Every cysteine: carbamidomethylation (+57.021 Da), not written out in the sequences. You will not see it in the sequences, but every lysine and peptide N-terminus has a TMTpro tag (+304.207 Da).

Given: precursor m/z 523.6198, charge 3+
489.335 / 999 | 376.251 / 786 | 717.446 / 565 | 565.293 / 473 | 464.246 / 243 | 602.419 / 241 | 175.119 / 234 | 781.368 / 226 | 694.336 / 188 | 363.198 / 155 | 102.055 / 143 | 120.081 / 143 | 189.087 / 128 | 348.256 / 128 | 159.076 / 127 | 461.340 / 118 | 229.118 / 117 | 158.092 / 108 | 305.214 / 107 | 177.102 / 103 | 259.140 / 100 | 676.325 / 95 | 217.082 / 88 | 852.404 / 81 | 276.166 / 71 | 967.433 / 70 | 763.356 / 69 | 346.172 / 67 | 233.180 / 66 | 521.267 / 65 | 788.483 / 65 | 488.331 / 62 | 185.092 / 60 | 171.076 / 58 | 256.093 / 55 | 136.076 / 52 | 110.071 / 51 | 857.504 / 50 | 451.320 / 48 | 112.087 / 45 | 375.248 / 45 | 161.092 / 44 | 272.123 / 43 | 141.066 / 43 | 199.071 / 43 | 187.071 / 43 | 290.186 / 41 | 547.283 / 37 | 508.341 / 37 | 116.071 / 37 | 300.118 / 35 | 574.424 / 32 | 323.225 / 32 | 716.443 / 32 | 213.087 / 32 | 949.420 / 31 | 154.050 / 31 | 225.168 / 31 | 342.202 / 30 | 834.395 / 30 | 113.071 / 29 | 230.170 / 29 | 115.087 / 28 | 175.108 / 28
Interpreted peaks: immonium E at 102.055, immonium R-NH3 at 112.087, AS-H2O internal at 141.066, y1-NH3 at 158.092, AS internal at 159.076, TS-CO internal at 161.092, TS-H2O internal at 171.076, y1 at 175.119, DA internal at 187.071, TS internal at 189.087, SE-H2O internal at 199.071, SE internal at 217.082, LD internal at 229.118, y2-NH3 at 259.140, y2 at 276.166, intact tag at 305.214, LLD internal at 342.202, y3-NH3 at 346.172, a1 at 348.256, y3 at 363.198, b1 at 376.251, a2 at 461.340, y4 at 464.246, b2 at 489.335, y5-H2O at 547.283, y5 at 565.293, a3 at 574.424, b3 at 602.419, y6-H2O at 676.325, y6 at 694.336, b4 at 717.446, y7-H2O at 763.356, y7 at 781.368, b5 at 788.483, y8-H2O at 834.395, y8 at 852.404, b6-H2O at 857.504, y9-H2O at 949.420, y9 at 967.433
Candidate sequences:
#1 ALLDASETTSTR	high
Modifications: only the fixed ones
Precursor error: -0.1 ppm
Bond coverage: 11 of 11
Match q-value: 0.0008
Source protein: E3 ubiquitin/ISG15 ligase TRIM25 (TRIM25, Q14258)
Species: Homo sapiens
Observed mass: 1567.838 Da
Stretches of unproven order: none

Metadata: The biological source of the sample is Homo sapiens. The sample: strain: PC3; fraction: 7. For digestion, trypsin was used. Tandem mass spectra were obtained on Q Exactive by means of HCD fragmentation.